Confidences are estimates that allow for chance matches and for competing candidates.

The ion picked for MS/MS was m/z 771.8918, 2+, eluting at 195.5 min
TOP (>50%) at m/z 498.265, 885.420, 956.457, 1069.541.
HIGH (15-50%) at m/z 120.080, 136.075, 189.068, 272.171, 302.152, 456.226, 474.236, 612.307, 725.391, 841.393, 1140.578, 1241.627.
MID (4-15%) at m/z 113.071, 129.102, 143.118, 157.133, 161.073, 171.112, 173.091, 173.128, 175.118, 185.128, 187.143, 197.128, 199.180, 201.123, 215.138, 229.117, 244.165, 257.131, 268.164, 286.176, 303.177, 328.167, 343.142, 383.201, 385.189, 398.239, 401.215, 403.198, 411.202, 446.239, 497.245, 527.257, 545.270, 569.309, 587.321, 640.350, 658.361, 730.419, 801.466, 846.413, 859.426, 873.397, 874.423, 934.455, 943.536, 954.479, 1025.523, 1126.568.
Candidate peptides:
#1 GMLTALAC(cam)LNPERP - 99%
Mods: carbamidomethylation on C8
Elemental formula: C65H111N19O20S2
Calculated mass: 1541.7694 Da
Intensity explained: 71%
Residues whose order the peaks leave open: G1-M2, R13-P14
Ions assigned: internal-AL-CO at 157.133, a2 at 161.073, internal-TA at 173.091, internal-AL at 185.128, internal-LT-CO at 187.143, b2 at 189.068, internal-LT-H2O at 197.128, internal-LT at 215.138, internal-LTA-H2O at 268.164, y2 at 272.171, internal-LTA at 286.176, b3 at 302.152, y3-H2O at 383.201, b4-H2O at 385.189, y3 at 401.215, b4 at 403.198, a5 at 446.239, b5-H2O at 456.226, b5 at 474.236, internal-NPER at 497.245, y4 at 498.265, b6-H2O at 569.309, b6 at 587.321, y5 at 612.307, b7-H2O at 640.350, b7 at 658.361, y6 at 725.391, y7 at 885.420, y8 at 956.457, y9 at 1069.541, y10 at 1140.578, y11 at 1241.627

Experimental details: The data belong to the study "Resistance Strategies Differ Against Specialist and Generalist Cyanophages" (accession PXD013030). Sample conditions: organism: Synechococcus; treatment: cyanophage infection. Digestion of the proteins employed trypsin. Setup: Q Exactive, HCD.